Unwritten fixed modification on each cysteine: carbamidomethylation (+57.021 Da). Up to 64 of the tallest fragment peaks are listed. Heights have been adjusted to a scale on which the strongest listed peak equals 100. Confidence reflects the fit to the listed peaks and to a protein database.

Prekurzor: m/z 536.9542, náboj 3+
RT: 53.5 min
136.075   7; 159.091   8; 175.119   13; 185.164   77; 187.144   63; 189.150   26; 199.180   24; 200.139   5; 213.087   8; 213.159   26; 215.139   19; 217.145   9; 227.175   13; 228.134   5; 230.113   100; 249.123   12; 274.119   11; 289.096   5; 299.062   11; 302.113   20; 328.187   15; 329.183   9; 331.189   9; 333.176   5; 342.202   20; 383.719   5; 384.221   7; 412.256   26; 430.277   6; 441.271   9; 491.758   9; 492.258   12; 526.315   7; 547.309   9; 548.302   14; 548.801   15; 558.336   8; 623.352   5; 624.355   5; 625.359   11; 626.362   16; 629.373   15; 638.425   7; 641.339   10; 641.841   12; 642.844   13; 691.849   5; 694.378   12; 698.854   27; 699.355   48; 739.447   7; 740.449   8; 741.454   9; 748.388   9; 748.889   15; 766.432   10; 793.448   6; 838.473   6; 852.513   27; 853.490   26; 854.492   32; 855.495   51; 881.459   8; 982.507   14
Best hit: IVDWLTDHAQGVVR
Conf.: 0.99
PTMs: none | Error: -0.8 ppm | Share of listed intensity explained: 30% | Backbone bonds with an ion: 11 of 13 | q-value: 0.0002 | Observed mass: 1607.841 Da | Order not fixed by the main ion series: G11-V13
Fragment assignments: 175.119 is y1 | 430.277 is y4 | 558.336 is y5 | 629.373 is y6 | 766.432 is y7 | 383.719 is y7 2+ | 881.459 is y8 | 982.507 is y9 | 491.758 is y9 2+ | 548.302 is y10 2+ | 641.339 is y11 2+ | 698.854 is y12 2+ | 748.388 is y13 2+ | 213.159 is b2 | 328.187 is b3 | 185.164 is a2 | 384.221 is int QGVV | 159.091 is immonium W | 548.801 is y10 2+ 13C | 641.841 is y11 2+ 13C | 748.889 is y13 2+ 13C

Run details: Digestion enzyme: trypsin. Instrument and fragmentation method: Orbitrap Fusion, HCD.